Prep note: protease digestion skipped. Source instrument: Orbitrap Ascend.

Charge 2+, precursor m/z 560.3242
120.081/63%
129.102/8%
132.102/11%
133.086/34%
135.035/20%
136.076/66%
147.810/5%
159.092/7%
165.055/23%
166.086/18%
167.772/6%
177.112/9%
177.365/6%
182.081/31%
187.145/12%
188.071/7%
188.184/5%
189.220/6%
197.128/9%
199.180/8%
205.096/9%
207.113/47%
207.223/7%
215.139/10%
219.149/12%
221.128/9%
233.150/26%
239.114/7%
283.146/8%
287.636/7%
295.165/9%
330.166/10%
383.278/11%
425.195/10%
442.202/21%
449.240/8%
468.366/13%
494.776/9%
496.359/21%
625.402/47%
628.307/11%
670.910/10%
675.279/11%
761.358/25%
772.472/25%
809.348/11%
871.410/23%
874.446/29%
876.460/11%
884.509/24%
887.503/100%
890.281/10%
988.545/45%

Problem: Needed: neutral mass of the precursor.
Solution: Taking the proton mass 1.00728 off the m/z and then multiplying by 2 gives 1118.634 Da.

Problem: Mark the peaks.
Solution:
- 132.102: y1 +L
- 233.150: y2 +T
- 383.278: b3 +RIL
- 496.359: b4 +I
- 625.402: b5 +E
- 772.472: b6 +F
- 887.503: b7 +D
- 988.545: b8 +T
- 494.776: b8^2
- 215.139: y2-18
- 330.166: y3-18
- 468.366: a4
- 120.081: imm. F

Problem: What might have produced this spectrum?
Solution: RILIEFDTL (very high)